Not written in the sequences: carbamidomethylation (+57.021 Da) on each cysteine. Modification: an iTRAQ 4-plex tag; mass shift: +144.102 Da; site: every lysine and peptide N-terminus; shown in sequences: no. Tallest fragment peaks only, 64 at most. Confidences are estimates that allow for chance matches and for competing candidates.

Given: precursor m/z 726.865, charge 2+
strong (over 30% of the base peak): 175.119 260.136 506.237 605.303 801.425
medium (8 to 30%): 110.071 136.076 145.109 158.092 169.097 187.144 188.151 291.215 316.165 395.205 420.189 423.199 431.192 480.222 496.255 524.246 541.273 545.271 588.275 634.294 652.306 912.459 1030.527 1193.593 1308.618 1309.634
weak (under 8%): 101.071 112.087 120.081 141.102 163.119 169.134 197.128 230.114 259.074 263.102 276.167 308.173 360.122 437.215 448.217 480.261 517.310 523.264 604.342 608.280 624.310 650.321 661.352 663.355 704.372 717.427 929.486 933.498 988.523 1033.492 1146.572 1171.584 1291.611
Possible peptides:
  DYTQPVPAFDR, high, 99%
Chemical formula: C63[13C]3H97N16[15N]O20
Matched intensity: 71%
Bond coverage: 8 of 10
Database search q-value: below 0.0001
Source protein: Palmitoyltransferase ZDHHC11 (Zdhhc11, Q14AK4)
Position in protein: 108-118
Taxon: Mus musculus
Precursor neutral mass: 1451.715 Da
Assignments: 101.071 = imm. Q, 112.087 = imm. R-NH3, 120.081 = imm. F, 136.076 = imm. Y, 141.102 = PA-CO internal, 145.109 = tag ion, 158.092 = y1-NH3, 169.097 = PA internal, 169.134 = PV-CO internal, 175.119 = y1, 197.128 = PV internal, 230.114 = TQ internal, 260.136 = b1, 263.102 = FD internal, 316.165 = PAF internal, 395.205 = a2, 420.189 = y3-NH3, 423.199 = b2, 431.192 = PAFD internal, 437.215 = y3, 496.255 = a3, 506.237 = b3-H2O, 524.246 = b3, 588.275 = y5-NH3, 605.303 = y5, 624.310 = a4, 634.294 = b4-H2O, 652.306 = b4, 704.372 = y6, 801.425 = y7, 912.459 = y8-NH3, 929.486 = y8, 1030.527 = y9, 1193.593 = y10

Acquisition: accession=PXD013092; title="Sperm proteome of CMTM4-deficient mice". Biological source: Mus musculus. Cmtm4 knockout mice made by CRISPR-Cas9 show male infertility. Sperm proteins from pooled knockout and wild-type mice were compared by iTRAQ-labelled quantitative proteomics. Sample details: material: sperm; itraq mix: Cmtm4 knockout and wild type. Proteins were subjected to digestion with trypsin. What were the spectra measured on? Q Exactive.